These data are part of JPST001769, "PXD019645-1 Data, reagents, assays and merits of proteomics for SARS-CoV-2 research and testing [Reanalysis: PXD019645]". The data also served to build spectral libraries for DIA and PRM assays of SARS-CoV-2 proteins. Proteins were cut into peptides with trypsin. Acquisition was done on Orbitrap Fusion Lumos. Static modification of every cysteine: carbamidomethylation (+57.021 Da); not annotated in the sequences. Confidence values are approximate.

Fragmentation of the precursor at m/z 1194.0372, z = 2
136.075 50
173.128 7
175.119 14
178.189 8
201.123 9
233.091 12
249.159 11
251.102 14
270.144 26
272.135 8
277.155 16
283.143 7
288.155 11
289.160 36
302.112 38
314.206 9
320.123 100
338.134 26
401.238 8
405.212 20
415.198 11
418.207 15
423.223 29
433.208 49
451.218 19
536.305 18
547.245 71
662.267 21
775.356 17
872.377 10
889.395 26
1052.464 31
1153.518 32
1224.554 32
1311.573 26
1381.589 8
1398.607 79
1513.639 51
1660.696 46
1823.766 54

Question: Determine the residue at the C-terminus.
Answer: R (arginine).

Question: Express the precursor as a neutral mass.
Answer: M = (m/z − 1.00728) × 2 = 2386.060 Da.

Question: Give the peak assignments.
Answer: imm(Y) at 136.075, internal-SL-CO at 173.128, y1 at 175.119, internal-SL at 201.123, b2-H2O at 233.091, internal-IY-CO at 249.159, b2 at 251.102, internal-SSL-H2O at 270.144, y2-NH3 at 272.135, internal-IY at 277.155, internal-SSL at 288.155, y2 at 289.160, internal-SLI at 314.206, b3-H2O at 320.123, b3 at 338.134, internal-SSLI at 401.238, y3 at 418.207, a4 at 423.223, b4-H2O at 433.208, b4 at 451.218, y4 at 547.245, y5 at 662.267, y6 at 775.356, y7-NH3 at 872.377, y7 at 889.395, y8 at 1052.464, y9 at 1153.518, y10 at 1224.554, y11 at 1311.573, y12-NH3 at 1381.589, y12 at 1398.607, y13 at 1513.639, y14 at 1660.696, y15 at 1823.766

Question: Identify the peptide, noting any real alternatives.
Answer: YSSLIYFDSSATYNLDEENR
Match probability: 99%

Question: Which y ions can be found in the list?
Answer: y1, y2, y3, y4, y5, y6, y7, y8, y9, y10, y11, y12, y13, y14 and y15.

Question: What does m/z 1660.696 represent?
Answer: Assignment for m/z 1660.696: y14, i.e. the last 14 residues (FDSSATYNLDEENR), charge 1+.

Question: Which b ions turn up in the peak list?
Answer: b2, b3 and b4.

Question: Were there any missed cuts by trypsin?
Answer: No missed cleavages.